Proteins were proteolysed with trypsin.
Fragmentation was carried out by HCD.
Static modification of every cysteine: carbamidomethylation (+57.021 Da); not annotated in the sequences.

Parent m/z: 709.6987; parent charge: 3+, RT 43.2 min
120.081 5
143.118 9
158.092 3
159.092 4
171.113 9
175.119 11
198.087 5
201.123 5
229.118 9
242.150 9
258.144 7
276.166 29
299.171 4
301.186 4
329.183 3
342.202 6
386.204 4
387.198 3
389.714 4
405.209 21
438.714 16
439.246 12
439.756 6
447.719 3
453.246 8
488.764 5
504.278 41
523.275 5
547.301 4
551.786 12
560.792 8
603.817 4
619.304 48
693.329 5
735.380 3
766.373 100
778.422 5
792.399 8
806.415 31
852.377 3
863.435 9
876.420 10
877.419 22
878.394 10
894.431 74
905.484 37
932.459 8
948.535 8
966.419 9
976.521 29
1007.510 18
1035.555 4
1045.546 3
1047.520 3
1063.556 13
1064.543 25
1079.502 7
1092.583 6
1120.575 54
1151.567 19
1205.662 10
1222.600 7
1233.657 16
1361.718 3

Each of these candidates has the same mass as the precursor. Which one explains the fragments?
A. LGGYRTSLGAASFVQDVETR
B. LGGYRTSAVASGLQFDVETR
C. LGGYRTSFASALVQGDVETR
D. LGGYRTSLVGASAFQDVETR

Option B, LGGYRTSAVASGLQFDVETR. For the b and y ions, the match counts are 15 for A, 25 for B, 9 for C and 12 for D.

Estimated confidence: 99%
Matched peaks:
m/z 120.081: imm F
m/z 143.118: a2
m/z 158.092: y1-NH3
m/z 171.113: b2
m/z 175.119: y1
m/z 201.123: internal VE-CO
m/z 229.118: internal VE
m/z 242.150: internal LQ
m/z 258.144: internal SAV
m/z 276.166: y2
m/z 299.171: internal GLQ
m/z 329.183: internal SAVA
m/z 386.204: internal SGLQ
m/z 387.198: y3-H2O
m/z 405.209: y3
m/z 438.714: y7-H2O++
m/z 447.719: y7++
m/z 453.246: b9++
m/z 488.764: b10++
m/z 504.278: y4
m/z 523.275: b11-H2O++
m/z 547.301: b5
m/z 551.786: b12-H2O++
m/z 560.792: b12++
m/z 619.304: y5
m/z 735.380: b7
m/z 766.373: y6
m/z 778.422: a8
m/z 806.415: b8
m/z 876.420: y7-H2O
m/z 894.431: y7
m/z 905.484: b9
m/z 976.521: b10
m/z 1007.510: y8
m/z 1035.555: a11
m/z 1045.546: b11-H2O
m/z 1047.520: y9-NH3
m/z 1063.556: b11
m/z 1064.543: y9
m/z 1092.583: a12
m/z 1120.575: b12
m/z 1151.567: y10
m/z 1205.662: a13
m/z 1222.600: y11
m/z 1233.657: b13
m/z 1361.718: b14